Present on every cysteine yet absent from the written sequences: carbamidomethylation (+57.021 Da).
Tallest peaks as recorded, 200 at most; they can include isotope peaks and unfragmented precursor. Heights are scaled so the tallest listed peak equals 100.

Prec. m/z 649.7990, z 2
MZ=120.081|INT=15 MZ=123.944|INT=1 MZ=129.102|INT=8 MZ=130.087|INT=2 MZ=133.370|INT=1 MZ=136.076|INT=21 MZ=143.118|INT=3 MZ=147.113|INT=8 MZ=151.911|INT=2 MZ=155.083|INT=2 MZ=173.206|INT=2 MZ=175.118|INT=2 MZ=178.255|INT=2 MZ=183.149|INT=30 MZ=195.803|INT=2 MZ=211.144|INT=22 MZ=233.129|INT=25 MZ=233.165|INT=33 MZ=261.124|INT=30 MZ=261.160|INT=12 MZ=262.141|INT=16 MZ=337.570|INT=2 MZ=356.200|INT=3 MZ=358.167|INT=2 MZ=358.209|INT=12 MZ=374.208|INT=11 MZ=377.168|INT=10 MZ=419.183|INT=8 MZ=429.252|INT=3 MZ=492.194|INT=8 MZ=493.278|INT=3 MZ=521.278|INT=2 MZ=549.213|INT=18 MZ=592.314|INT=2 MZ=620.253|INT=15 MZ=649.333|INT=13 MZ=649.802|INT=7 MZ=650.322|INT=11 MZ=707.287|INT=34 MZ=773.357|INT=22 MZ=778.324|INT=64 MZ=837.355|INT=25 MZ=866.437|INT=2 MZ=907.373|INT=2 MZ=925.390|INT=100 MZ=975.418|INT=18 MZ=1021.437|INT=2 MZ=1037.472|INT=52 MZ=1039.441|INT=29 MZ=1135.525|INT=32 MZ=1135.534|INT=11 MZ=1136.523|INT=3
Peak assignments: 147.113 = y1 | 262.141 = y2 | 377.168 = y3 | 492.194 = y4 | 549.213 = y5 | 620.253 = y6 | 707.287 = y7 | 778.324 = y8 | 925.390 = y9 | 1135.525 = y11 | 261.124 = b2 | 374.208 = b3 | 521.278 = b4 | 592.314 = b5 | 1037.472 = b10 | 129.102 = y1-H2O | 130.087 = y1-NH3 | 907.373 = y9-H2O | 1021.437 = y10-NH3 | 356.200 = b3-H2O | 233.129 = a2 | 493.278 = a4 | 649.802 = parent^2 | 183.149 = int PL-CO | 211.144 = int PL | 233.165 = int LF-CO | 261.160 = int LF | 429.252 = int PLFA | 120.081 = immonium F | 136.076 = immonium Y | 1136.523 = y11 iso1
Candidate peptides:
1) YPLFASAGDDDK (prob. 99%)
Modifications: none
Matched intensity: 78%
Cleavages seen: 11 of 11
Measured neutral mass: 1297.583 Da
Order not shown by the fragments: none

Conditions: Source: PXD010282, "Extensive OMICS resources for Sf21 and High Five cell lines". The study's record names Spodoptera frugiperda and Trichoplusia ni. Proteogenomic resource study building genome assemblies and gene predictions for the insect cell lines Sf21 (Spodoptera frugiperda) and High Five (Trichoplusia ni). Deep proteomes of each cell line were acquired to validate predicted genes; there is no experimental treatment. Sample details: strain: High Five; material: cells; extract: tryptic peptides, high pH reversed-phase prefractionated; method: MaxQuant Andromeda peak list, HCD FTMS. Protease for the digest: trypsin. Charge deconvolution was applied to those fragments whose charge was readable.